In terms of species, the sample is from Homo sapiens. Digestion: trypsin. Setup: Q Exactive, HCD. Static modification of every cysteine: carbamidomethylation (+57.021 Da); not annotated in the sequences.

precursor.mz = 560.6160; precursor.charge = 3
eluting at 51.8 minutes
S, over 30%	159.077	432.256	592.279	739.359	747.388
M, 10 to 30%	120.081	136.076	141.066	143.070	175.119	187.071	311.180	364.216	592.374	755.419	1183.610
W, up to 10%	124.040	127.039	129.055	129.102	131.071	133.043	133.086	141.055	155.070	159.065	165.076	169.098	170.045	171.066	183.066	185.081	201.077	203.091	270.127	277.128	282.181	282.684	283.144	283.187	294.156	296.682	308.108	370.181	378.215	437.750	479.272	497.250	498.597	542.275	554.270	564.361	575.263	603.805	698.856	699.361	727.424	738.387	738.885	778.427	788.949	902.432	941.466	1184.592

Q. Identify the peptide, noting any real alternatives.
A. GEPGRPALYFCGSIR
Certainty: 0.99

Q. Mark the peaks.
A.
y13++	747.388
y5	592.279
y4	432.256
y6	739.359
a2	159.077
immonium Y	136.076
immonium F	120.081
b2	187.071
y1	175.119
y10	1183.610
int PGR	311.180
y12++ M+1	699.361
y7	902.432
y13-NH3++	738.885
y12++	698.856
y13+++	498.597
int PGRPA	479.272
b8	778.427
b5	497.250
b9	941.466
int PA	169.098
immonium C(cam)	133.043
y6++	370.181
int PAL	282.181
int FC	308.108
y5-NH3	575.263
y13-H2O++	738.387